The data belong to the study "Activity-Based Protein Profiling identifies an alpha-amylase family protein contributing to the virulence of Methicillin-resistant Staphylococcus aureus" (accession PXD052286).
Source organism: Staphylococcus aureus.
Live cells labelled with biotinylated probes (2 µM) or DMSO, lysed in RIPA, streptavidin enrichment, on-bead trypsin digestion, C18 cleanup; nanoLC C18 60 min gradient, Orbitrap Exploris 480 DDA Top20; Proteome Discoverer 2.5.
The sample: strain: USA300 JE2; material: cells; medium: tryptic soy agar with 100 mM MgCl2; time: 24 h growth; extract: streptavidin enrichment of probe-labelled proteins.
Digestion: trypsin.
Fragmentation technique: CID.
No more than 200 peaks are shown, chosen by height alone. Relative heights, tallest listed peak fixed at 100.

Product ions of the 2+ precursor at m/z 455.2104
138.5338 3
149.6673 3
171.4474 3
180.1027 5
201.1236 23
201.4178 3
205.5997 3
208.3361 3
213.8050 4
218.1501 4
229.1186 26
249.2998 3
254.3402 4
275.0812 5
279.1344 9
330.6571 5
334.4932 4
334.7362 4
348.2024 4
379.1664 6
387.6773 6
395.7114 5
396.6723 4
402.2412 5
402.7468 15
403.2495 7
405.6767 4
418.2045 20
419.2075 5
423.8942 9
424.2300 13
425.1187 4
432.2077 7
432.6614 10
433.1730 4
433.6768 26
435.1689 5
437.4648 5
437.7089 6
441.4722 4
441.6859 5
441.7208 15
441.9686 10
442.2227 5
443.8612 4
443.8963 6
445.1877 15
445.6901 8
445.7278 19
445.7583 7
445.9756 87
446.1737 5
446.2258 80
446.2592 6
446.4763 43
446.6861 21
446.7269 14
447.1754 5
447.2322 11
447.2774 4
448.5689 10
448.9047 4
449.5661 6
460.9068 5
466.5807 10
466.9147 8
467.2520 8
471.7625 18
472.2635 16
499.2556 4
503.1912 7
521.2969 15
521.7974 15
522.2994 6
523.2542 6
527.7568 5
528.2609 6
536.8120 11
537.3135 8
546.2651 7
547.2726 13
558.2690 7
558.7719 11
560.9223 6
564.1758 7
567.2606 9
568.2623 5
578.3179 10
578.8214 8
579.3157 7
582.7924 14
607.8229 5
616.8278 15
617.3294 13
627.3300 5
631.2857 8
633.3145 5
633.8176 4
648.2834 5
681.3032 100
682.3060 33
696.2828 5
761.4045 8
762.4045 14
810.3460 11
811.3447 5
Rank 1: VENC[Carbamidomethyl]KPY
Match probability: 0.90
Alternatives: -
Formula: C39H60N10O13S
Theoretical neutral mass: 908.4062 Da
Mass error: +0.0 ppm
Explained intensity: 21%
Annotation:
201.1236: a2
229.1186: b2
279.1344: y2
396.6723: y6-H2O^2+
405.6767: y6^2+
503.1912: b4
567.2606: y4
568.2623: y4 iso1
631.2857: b5
681.3032: y5
682.3060: y5 iso1
810.3460: y6
811.3447: y6 iso1